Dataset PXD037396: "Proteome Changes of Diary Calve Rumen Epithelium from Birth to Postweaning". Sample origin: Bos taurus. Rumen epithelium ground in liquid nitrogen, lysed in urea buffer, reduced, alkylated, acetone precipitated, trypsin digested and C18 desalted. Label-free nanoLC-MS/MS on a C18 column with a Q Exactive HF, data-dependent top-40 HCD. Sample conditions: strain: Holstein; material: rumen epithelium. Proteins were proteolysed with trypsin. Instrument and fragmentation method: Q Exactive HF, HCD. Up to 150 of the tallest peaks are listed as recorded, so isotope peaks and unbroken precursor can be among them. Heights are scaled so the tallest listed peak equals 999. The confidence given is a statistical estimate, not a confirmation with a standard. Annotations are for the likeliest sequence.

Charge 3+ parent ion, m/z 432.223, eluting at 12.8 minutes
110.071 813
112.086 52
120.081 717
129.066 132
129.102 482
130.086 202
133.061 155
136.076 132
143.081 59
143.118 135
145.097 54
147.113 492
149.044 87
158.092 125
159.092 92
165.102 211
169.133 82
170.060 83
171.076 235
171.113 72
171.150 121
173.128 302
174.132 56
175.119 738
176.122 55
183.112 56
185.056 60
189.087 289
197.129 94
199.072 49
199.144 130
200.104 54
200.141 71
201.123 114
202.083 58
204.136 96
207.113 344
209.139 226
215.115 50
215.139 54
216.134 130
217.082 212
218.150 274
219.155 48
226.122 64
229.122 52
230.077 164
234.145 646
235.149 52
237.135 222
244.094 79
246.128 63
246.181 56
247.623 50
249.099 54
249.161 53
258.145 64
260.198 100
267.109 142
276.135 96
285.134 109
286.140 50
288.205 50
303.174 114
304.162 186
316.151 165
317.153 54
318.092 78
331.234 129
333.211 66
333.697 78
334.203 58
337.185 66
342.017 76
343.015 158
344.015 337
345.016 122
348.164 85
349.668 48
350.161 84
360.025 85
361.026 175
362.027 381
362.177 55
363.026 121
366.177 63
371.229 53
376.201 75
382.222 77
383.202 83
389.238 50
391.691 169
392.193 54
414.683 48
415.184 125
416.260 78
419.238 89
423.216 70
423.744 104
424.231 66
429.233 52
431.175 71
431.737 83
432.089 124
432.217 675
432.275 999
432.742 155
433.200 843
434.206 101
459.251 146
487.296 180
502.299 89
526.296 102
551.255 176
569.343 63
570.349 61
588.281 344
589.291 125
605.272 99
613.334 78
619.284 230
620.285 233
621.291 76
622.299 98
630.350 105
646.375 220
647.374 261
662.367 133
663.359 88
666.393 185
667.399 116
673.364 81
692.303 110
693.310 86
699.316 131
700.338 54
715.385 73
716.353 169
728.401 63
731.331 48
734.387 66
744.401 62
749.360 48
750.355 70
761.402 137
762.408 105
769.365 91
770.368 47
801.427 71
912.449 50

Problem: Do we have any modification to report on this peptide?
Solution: None to report.

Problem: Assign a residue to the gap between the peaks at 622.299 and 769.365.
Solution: Between the peaks lies a gap of 147.066, matching phenylalanine (F), for which the residue mass is 147.068.

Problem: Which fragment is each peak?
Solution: 147.113 -> y1 +K | 260.198 -> y2 +L | 389.238 -> y3 +E | 526.296 -> y4 +H | 673.364 -> y5 +F | 337.185 -> y5^2+ | 744.401 -> y6 +A | 801.427 -> y7 +G | 237.135 -> b2 +HV | 366.177 -> b3 +E | 247.623 -> b4^2+ +Q | 551.255 -> b5 +G | 276.135 -> b5^2+ | 622.299 -> b6 +A | 769.365 -> b7 +F | 129.102 -> y1-H2O | 130.086 -> y1-NH3 | 371.229 -> y3-H2O | 912.449 -> y8-NH3 | 348.164 -> b3-H2O | 605.272 -> b6-NH3 | 209.139 -> a2 | 110.071 -> Imm-H | 120.081 -> Imm-F | 770.368 -> b7 13C

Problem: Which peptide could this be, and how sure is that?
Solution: HVEQGAFHELK (confidence 99%)

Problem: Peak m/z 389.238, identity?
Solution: The peak at m/z 389.238 comes from y3, that is, the last 3 residues (ELK), charge 1+.

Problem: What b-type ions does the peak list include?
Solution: b2, b3, b4, b5, b6 and b7.

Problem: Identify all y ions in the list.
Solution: y1, y2, y3, y4, y5, y6 and y7.